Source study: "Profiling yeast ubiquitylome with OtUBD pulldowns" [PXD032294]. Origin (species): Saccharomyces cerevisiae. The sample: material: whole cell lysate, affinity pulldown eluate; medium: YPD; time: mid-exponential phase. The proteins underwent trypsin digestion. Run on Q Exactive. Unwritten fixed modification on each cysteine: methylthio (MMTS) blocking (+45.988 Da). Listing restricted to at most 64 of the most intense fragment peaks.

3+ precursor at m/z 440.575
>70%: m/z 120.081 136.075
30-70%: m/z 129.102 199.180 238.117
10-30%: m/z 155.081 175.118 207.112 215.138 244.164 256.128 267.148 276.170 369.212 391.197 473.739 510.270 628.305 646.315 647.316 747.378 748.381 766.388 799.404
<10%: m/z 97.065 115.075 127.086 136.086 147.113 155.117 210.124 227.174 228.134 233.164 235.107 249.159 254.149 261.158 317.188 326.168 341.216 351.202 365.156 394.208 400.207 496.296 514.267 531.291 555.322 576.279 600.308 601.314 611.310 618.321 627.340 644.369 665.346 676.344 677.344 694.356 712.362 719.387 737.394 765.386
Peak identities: 175.118 y1 | 496.296 y4 | 712.362 y6 | 799.404 y7 | 400.207 y7++ | 473.739 y8++ | 227.174 b2 | 694.356 y6-H2O | 391.197 y7-H2O++ | 199.180 a2 | 120.081 imm(F)
Interpretation: LIFFSTDHAIR (99%)
Bond coverage: 6 of 10; Protein: Probable zinc transporter MSC2 (MSC2, Q03455); Residues: 50-60; Protein's organism: Saccharomyces cerevisiae; Precursor neutral mass: 1318.703 Da; Order not shown by the fragments: T6-D7, H8-I10